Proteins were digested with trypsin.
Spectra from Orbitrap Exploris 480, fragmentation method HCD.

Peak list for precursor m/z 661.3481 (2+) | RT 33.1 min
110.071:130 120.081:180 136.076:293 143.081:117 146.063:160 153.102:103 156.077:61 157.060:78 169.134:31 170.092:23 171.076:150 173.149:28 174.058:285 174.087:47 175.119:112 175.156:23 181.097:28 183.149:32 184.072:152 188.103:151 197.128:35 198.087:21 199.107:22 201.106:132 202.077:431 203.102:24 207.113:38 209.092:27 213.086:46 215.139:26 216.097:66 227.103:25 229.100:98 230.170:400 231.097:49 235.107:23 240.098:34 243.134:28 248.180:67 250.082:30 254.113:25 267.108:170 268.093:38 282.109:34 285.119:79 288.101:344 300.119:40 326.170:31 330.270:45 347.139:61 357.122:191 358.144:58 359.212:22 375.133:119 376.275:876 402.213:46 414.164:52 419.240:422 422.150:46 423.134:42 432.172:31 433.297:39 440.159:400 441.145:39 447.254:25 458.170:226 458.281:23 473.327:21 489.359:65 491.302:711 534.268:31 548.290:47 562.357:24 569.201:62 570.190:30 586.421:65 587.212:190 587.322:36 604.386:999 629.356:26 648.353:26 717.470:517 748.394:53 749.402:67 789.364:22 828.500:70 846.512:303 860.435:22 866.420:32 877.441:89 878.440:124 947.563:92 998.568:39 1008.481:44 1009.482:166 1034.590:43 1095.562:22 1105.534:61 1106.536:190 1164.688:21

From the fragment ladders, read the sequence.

Charge 2+ and m/z 661.3481 put the neutral mass of the precursor at 1320.682 Da.

y series read C-terminus first; origin at water plus a proton (19.018):
y1 376.275: +357.257 = K(+229.16)
y2 491.302: +115.027 = D
y3 604.386: +113.084 = L/I
y4 717.470: +113.084 = L/I
y5 846.512: +129.042 = E
y6 947.563: +101.051 = T
y7 1034.590: +87.027 = S
MH+ exceeds the last y ion by 287.10, corresponding to unidentified residues

b series, read from the N-terminus, starting from a proton (1.007):
b1 174.058: +173.051 = M with the terminal +42.01
b2 288.101: +114.043 = N
b3 375.133: +87.032 = S

We match the spectrum to (ac)-MNSTEILDK(tmt), calculated mass 1320.680 Da. The ladders do not distinguish L from I.

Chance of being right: 0.99
Annotated peaks: [(146.063, "a1+"), (174.058, "b1+"), (203.102, "internal TE-CO"), (213.086, "internal TE-H2O"), (215.139, "internal EI-CO"), (230.170, "intact tag"), (231.097, "internal TE"), (243.134, "internal EI"), (288.101, "b2+"), (347.139, "a3+"), (357.122, "b3-H2O+"), (375.133, "b3+"), (376.275, "y1+"), (432.172, "internal NSTE"), (458.170, "b4-H2O+"), (491.302, "y2+"), (587.212, "b5-H2O+"), (604.386, "y3+"), (717.470, "y4+"), (828.500, "y5-H2O+"), (846.512, "y5+"), (947.563, "y6+"), (1034.590, "y7+")]